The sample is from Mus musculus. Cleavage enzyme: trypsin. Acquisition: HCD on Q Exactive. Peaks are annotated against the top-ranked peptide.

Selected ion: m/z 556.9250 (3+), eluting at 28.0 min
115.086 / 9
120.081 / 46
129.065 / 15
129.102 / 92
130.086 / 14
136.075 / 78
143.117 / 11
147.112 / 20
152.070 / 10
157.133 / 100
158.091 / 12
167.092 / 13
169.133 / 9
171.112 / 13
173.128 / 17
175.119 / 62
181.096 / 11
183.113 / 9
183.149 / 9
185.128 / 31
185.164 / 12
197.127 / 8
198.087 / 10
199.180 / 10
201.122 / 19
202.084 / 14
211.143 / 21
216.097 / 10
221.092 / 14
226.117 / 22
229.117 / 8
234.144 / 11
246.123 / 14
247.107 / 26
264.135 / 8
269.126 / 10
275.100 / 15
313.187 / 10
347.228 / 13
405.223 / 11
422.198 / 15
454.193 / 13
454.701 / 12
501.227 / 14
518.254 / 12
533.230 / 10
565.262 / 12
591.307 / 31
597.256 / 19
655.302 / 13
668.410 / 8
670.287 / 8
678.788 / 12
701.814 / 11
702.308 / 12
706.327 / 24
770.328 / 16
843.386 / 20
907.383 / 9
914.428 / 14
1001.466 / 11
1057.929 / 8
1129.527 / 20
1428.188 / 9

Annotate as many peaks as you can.
120.081: F immonium, 136.075: Y immonium, 157.133: a2, 158.091: y1-NH3, 175.119: y1, 185.128: b2, 198.087: internal-GAS-H2O, 216.097: internal-GAS, 313.187: b3, 405.223: y3-CH4SO, 422.198: y6-CH4SO^2, 454.193: y6^2, 533.230: y8^2, 565.262: y10-CH4SO^2, 597.256: y10^2, 655.302: y4, 670.287: y11-NH3^2, 678.788: y11^2, 706.327: y5-CH4SO, 770.328: y5, 843.386: y6-CH4SO, 907.383: y6, 914.428: y7-CH4SO

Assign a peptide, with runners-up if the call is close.
1. AIQYGASAHDWM[Oxidation]FR	98%